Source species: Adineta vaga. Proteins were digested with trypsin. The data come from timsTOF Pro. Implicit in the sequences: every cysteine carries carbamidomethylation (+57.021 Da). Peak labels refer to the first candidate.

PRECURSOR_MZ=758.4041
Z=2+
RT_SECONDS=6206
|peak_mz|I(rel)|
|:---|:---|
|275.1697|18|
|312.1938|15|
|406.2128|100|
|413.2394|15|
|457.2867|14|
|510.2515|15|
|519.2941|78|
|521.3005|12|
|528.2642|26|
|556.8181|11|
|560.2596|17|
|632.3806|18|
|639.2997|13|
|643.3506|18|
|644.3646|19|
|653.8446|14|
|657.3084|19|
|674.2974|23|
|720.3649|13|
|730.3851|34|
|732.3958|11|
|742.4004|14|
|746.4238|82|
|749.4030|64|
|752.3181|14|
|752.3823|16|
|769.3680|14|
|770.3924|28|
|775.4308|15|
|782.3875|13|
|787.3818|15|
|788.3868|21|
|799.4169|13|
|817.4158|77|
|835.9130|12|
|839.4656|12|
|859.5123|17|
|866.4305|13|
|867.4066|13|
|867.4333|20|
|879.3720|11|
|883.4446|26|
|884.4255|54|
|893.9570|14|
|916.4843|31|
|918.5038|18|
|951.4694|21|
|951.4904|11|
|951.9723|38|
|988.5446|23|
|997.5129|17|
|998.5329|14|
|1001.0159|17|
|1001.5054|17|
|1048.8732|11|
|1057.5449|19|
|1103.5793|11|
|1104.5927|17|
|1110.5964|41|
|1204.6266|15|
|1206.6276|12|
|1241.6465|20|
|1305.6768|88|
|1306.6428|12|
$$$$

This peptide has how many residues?
Number of residues: 13.

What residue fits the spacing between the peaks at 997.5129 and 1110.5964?
A difference of 113.0835 is observed; it matches leucine or isoleucine (L/I), residue mass 113.0841.

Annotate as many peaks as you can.
275.1697 -> y2+, 312.1938 -> b3+, 406.2128 -> y3+, 413.2394 -> b4+, 510.2515 -> b5-H2O+, 519.2941 -> y4+, 528.2642 -> b5+, 632.3806 -> y5+, 639.2997 -> b6-H2O+, 657.3084 -> b6+, 742.4004 -> a7+, 746.4238 -> y6+, 749.4030 -> precursor-H2O++, 752.3823 -> b7-H2O+, 770.3924 -> b7+, 859.5123 -> y7+, 866.4305 -> b8-H2O+, 867.4066 -> b8-NH3+, 884.4255 -> b8+, 988.5446 -> y8+, 997.5129 -> b9+, 1103.5793 -> y9+, 1110.5964 -> b10+, 1204.6266 -> y10+, 1241.6465 -> b11+, 1305.6768 -> y11+

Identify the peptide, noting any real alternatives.
* PLTTDELNIIMQK | 99%

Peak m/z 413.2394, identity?
Peak m/z 413.2394 -> b4+: the first 4 residues (PLTT), charge 1+.

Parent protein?
Uncharacterized protein (XAT740_LOCUS26409, A0A815A3L9, Adineta ricciae), residues 371 to 383; it is shared, with other genes numbering 2.